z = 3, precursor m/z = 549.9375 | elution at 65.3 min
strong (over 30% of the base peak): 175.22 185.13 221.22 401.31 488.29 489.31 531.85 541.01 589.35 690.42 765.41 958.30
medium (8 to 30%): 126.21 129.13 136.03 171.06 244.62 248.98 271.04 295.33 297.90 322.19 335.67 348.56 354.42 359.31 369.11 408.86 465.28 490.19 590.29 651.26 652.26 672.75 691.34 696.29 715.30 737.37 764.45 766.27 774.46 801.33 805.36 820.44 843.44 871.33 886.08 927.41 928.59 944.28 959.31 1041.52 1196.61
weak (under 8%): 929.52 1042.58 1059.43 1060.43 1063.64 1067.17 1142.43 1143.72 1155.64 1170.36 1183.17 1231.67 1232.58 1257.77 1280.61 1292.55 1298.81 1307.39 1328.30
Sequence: SWTDVENNIVSVER (0.90)
Modifications: none
Chemical formula: C70H110N20O26
Calculated mass: 1646.7900 Da
Matched intensity: 14%
Cleavages seen: 4 of 13
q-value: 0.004
Precursor neutral mass: 1646.791 Da
Residues the ladder does not order: S1-N7, N8-I9, V10-V12
Peaks accounted for:
175.22 → y1
589.35 → y5
408.86 → y7²⁺
672.75 → b12²⁺
737.37 → b13²⁺
295.33 → y5²⁺ or b5²⁺
1041.52 → b9-H2O or y9-H2O
590.29 → y5 13C

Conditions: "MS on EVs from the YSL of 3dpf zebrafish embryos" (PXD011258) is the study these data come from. The biological source of the sample is Danio rerio. The proteins underwent trypsin digestion. Data were collected with HCD fragmentation on LTQ Orbitrap. Expect fragment mass errors of up to 0.5 m/z.